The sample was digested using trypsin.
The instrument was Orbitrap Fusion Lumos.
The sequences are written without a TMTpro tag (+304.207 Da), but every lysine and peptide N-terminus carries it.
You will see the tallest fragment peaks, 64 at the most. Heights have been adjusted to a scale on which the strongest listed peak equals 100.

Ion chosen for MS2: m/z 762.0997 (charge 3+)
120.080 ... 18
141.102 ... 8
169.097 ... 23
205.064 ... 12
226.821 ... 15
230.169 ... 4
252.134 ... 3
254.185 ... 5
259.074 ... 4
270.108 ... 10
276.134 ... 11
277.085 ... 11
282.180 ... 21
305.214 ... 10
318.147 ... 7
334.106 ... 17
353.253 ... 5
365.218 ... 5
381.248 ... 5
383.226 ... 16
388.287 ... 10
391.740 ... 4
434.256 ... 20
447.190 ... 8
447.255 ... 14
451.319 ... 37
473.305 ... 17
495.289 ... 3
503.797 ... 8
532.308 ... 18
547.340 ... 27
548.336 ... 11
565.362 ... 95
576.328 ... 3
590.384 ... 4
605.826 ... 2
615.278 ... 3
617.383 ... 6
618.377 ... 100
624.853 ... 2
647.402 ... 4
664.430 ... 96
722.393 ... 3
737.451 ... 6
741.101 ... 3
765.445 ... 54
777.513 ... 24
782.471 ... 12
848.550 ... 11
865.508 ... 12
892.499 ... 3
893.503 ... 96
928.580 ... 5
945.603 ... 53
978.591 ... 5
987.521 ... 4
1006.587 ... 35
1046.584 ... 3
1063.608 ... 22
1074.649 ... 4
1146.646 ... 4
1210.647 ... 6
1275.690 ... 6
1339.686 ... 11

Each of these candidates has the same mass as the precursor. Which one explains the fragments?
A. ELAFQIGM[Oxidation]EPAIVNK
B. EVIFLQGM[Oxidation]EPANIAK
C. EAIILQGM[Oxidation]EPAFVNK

A, which is ELAFQIGM[Oxidation]EPAIVNK.

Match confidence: high
Peak identities: 618.377: b3 | 664.430: y3 | 893.503: b5 | 565.362: y2 | 765.445: b4 | 945.603: y6 | 451.319: y1 | 1006.587: b6 | 547.340: b2 | 777.513: y4 | 169.097: int PA | 1063.608: b7 | 282.180: int PAI | 434.256: b1 | 120.080: Imm-F | 334.106: int GM[Oxidation]E | 473.305: y6 2+ | 205.064: int GM[Oxidation] | 865.508: a5 | 276.134: int FQ | 848.550: y5 | 277.085: int M[Oxidation]E | 1339.686: b9 | 548.336: y2-NH3 | 305.214: intact tag | 447.190: int IGM[Oxidation]E | 141.102: int PA-CO | 318.147: int IGM[Oxidation] | 737.451: a4 | 1210.647: b8 | 1275.690: b9-CH4SO | 381.248: int PAIV | 978.591: a6 | 928.580: y6-NH3 | 1146.646: b8-CH4SO | 647.402: y3-NH3 | 1074.649: y7 | 259.074: int M[Oxidation]E-H2O | 590.384: a3 | 1046.584: b7-NH3 | 495.289: int PAIVN